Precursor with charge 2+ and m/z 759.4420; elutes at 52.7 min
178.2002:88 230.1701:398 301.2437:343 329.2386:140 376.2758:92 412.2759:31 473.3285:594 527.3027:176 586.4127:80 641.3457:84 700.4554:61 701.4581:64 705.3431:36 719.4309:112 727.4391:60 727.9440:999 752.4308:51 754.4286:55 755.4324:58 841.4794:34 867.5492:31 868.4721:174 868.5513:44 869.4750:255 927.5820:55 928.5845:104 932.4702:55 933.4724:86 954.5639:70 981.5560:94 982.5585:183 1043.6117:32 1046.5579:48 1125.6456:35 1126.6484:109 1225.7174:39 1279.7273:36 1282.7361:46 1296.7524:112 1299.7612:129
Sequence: [TMT6plex]-VM[Oxidation]DNLNLPK[TMT6plex]
Match confidence: 99%
Mods: a TMT 6/10/11-plex tag on the N-terminus, oxidation on M2 and a TMT 6/10/11-plex tag on K9; Error: +0.4 ppm; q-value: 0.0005; Neutral mass: 1516.869 Da; Order not shown by the fragments: M2-D3
Labelled peaks:
mz,ion
230.17,cleaved tag
301.24,a1
329.24,b1
376.28,y1
412.28,b2-CH4SO
473.33,y2
527.30,b3-CH4SO
586.41,y3
641.35,b4-CH4SO
700.46,y4
705.34,b4
727.44,parent-CH4SO(2+)
754.43,b5-CH4SO
868.47,b6-CH4SO
927.58,y6
932.47,b6
981.56,b7-CH4SO
1125.65,y8-CH4SO

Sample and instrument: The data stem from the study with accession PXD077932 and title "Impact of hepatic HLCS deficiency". Sample source (organism): Mus musculus. Sample details: run type: fraction series; material: liver; genotype: Hlcs floxed; time: 24 h fasted; tmt mix: eGFP-injected control and iCre-injected Hlcs liver knockout; fraction: 4. The protease used was trypsin. Acquisition: HCD on Orbitrap Fusion Lumos.